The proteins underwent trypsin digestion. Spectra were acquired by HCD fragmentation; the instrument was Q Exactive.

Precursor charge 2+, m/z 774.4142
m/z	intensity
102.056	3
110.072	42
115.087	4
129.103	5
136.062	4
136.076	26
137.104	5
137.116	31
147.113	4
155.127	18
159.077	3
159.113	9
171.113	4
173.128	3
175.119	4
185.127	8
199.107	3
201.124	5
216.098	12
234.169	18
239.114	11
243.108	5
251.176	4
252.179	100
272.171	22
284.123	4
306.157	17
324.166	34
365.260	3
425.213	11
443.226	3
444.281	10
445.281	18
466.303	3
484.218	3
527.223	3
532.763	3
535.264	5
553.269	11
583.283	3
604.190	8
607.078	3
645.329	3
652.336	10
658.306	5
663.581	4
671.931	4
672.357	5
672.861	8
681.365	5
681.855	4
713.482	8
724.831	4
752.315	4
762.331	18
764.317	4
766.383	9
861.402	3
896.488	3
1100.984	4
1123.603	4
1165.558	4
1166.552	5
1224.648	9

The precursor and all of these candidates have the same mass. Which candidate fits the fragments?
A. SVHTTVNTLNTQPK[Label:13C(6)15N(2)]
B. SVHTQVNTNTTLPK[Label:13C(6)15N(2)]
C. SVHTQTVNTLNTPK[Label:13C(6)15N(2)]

Candidate B.

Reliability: near certain
Peak labels: 155.127: y_1, 252.179: y_2, 365.260: y_3, 466.303: y_4, 896.488: y_8, 1123.603: y_10, 1224.648: y_11, 681.365: y_12^2, 324.166: b_3, 425.213: b_4, 553.269: b_5, 652.336: b_6, 766.383: b_7, 137.116: y_1-18, 234.169: y_2-18, 672.357: y_12-18^2, 672.861: y_12-17^2, 306.157: b_3-18, 535.264: b_5-18, 532.763: b_10-18^2, 1165.558: b_11-18, 1166.552: b_11-17, 583.283: b_11-18^2, 159.113: a_2, 216.098: int. NT, 239.114: int. HT, 443.226: int. TQVN, 110.072: H immonium